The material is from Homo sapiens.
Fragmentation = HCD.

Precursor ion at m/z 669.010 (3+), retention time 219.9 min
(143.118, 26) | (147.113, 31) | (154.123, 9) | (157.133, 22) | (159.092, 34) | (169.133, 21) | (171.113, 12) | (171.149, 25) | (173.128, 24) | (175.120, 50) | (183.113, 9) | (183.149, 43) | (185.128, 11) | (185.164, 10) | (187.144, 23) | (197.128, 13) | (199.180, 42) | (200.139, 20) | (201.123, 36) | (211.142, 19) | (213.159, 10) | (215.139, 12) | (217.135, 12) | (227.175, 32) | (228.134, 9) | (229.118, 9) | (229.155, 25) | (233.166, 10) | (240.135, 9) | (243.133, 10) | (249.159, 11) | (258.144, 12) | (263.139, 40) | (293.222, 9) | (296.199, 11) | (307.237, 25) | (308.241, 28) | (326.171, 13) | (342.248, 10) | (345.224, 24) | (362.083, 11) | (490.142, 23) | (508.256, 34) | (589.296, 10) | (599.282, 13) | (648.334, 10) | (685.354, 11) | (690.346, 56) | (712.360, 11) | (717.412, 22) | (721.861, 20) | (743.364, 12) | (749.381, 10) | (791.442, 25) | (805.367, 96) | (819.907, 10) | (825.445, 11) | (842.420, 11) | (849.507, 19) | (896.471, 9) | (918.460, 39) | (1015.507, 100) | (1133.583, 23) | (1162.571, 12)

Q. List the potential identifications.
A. {"ILTDWTIFPLDTEDAVR": "confident"}

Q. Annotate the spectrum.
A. immonium W (159.09) | y1 (175.12) | a2 (199.18) | b2 (227.18) | int(PLD) (326.17) | y3 (345.22) | y9 2+ (508.26) | y5 (589.30) | y6 (690.35) | b6-H2O (712.36) | y7 (805.37) | b7-H2O (825.45) | y8 (918.46) | y9 (1015.51) | y10 (1162.57)

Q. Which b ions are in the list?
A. b2.

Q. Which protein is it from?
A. Beta-galactosidase (GLB1, P16278), residues 505 to 521.

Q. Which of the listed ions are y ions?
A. y1, y3, y5, y6, y7, y8, y9 and y10.